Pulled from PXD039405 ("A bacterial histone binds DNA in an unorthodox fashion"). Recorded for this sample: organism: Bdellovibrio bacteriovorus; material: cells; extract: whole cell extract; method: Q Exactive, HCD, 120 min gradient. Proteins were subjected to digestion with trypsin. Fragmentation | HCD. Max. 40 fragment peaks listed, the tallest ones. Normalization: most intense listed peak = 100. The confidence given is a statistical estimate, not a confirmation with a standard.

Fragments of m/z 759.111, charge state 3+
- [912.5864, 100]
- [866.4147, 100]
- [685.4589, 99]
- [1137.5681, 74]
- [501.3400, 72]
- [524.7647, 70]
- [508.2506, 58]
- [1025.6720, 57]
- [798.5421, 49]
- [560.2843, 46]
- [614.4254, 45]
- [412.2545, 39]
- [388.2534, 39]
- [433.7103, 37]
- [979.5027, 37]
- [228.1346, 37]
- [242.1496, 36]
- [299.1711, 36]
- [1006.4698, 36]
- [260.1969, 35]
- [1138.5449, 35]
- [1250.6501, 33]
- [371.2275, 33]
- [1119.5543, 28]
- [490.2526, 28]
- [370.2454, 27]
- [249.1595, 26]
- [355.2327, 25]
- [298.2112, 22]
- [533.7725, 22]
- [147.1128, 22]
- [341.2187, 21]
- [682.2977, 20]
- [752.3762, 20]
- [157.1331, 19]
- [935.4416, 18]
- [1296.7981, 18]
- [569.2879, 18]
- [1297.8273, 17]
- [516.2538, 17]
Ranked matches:
1. AIGHEPFNISALLNLAIIQLK	99%
Modified residues: none; Molecular formula: C106H175N27O28; Calculated mass: 2274.3100 Da; Intensity explained: 88%; Backbone bonds with an ion: 16 of 20; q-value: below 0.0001; From protein: Uncharacterized protein (B9G79_03775, A0A1Z3N5J8); Residues: 292-312; Organism: Bdellovibrio bacteriovorus; Neutral mass: 2274.311 Da; Residues the ladder does not order: A1-G3, H4-E5, P6-F7
Ion assignments: 147.1128: y_1, 157.1331: a_2, 228.1346: int NI, 242.1496: b_3, 260.1969: y_2, 298.2112: int ALL, 299.1711: int NLA, 341.2187: int LLN, 355.2327: int IIQ, 370.2454: y_3-H2O, 371.2275: y_3-NH3, 388.2534: y_3, 412.2545: int ALLN, 433.7103: b_8++, 490.2526: b_9++, 501.3400: y_4, 508.2506: b_5, 524.7647: b_10-H2O++, 533.7725: b_10++, 560.2843: b_11-H2O++, 569.2879: b_11++, 614.4254: y_5, 685.4589: y_6, 752.3762: b_7, 798.5421: y_7, 866.4147: b_8, 912.5864: y_8, 979.5027: b_9, 1025.6720: y_9, 1119.5543: b_11-H2O, 1137.5681: b_11, 1250.6501: b_12